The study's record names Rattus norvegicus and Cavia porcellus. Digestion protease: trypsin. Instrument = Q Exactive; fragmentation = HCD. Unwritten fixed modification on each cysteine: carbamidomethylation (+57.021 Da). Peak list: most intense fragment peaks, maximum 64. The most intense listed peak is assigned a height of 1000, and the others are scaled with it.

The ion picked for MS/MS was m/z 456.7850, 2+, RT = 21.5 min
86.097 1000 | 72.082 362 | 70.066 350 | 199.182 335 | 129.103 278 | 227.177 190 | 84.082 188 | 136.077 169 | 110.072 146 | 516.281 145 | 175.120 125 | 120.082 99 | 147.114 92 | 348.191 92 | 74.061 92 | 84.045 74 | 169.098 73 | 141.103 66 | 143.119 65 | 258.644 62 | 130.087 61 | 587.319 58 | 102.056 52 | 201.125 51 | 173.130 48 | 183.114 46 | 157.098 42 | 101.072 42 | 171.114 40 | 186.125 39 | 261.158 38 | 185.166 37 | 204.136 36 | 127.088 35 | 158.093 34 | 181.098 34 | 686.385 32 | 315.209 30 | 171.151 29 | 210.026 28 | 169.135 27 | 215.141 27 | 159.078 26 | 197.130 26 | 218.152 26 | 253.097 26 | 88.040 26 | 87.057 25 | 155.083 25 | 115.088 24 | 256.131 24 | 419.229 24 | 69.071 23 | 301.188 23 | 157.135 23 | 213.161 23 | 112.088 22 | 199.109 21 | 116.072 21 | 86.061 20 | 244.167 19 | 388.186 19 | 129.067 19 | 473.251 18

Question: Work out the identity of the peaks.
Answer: y1 at 147.114; y2 at 204.136; y3 at 261.158; y4 at 348.191; y5 at 419.229; y6 at 516.281; y6(2+) at 258.644; y7 at 587.319; y8 at 686.385; b2 at 227.177; y1-H2O at 129.103; y1-NH3 at 130.087; y2-H2O at 186.125; a2 at 199.182; AP-CO internal at 141.103; VA-CO internal at 143.119; AS internal at 159.078; AP internal at 169.098; VA internal at 171.114; LV-CO internal at 185.166; LV internal at 213.161; PAS internal at 256.131; Imm-P at 70.066; Imm-V at 72.082; Imm-K-NH3 at 84.082; Imm-L/I at 86.097

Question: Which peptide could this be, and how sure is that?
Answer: LLVAPASGGK
Conf.: 0.99
Lower-ranked matches: none close

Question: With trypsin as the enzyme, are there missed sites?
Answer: Zero missed sites.